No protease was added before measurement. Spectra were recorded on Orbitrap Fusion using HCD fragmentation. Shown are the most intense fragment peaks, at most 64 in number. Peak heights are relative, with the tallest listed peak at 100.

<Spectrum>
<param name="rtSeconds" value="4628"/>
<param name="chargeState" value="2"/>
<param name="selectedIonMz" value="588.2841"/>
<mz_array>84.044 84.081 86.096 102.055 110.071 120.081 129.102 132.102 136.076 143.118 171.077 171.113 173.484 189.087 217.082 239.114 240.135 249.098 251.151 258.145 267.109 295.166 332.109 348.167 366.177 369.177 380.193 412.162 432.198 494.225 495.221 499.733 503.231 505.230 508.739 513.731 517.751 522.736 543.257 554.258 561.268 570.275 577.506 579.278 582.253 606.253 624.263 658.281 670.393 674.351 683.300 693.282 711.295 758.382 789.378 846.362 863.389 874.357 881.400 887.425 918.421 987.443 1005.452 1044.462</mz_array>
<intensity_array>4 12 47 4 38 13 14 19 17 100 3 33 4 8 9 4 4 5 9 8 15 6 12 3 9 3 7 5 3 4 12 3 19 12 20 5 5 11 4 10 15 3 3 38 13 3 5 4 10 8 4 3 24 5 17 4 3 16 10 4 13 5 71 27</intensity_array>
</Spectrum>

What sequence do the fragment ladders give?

For precursor m/z 588.2841 and charge 2+: neutral mass 1174.554 Da.

The y ions, taken from the C-terminus, build up from water plus a proton (19.018):
y1 132.102: +113.084 = L/I
y2 295.166: +163.064 = Y
y4 561.268: +266.102 = perhaps E + H (order unknown)
y5 674.351: +113.083 = L/I
y6 789.378: +115.027 = D
y7 918.421: +129.043 = E
y8 1005.452: +87.031 = S
From the last y ion to the whole peptide (MH+): 170.11 = perhaps A + V, or G + L/I (order unknown)

The b ions, taken from the N-terminus, build up from a proton (1.007):
b2 171.113: +170.106 = perhaps A + V, or G + L/I (order unknown)
b3 258.145: +87.032 = S
b? 881.400: +623.255 = a gap that this step does not resolve
b? 1044.462: +163.062 = Y
Step from the last b ion to MH+ less water: 113.09 = L/I

Together the steps give {170.106}SEDL{266.102}YL, with each open stretch written as its mass. Each L may be isoleucine.

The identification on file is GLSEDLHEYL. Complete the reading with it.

170.106 = GL (calculated 170.106)
266.102 = HE (calculated 266.102)
The peptide's calculated mass is 1174.551 Da.

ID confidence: 99%
Ions assigned: imm. E-H2O (84.044), imm. L/I (86.096), imm. E (102.055), imm. H (110.071), y1+ (132.102), imm. Y (136.076), a2+ (143.118), b2+ (171.113), int(SE-CO) (189.087), int(SE) (217.082), int(HE-CO) (239.114), b3-H2O+ (240.135), int(HE-H2O) (249.098), int(LH) (251.151), b3+ (258.145), int(HE) (267.109), y2+ (295.166), int(SED) (332.109), int(DLH) (366.177), b4-H2O+ (369.177), int(LHE) (380.193), b8-H2O++ (432.198), y8-H2O++ (494.225), int(EDLH) (495.221), y8++ (503.231), b9-H2O++ (513.731), b9++ (522.736), y4-H2O+ (543.257), y4+ (561.268), parent-H2O++ (579.278), y5+ (674.351), y6+ (789.378), b8-H2O+ (863.389), b8+ (881.400), y7+ (918.421), y8-H2O+ (987.443), y8+ (1005.452), b9+ (1044.462)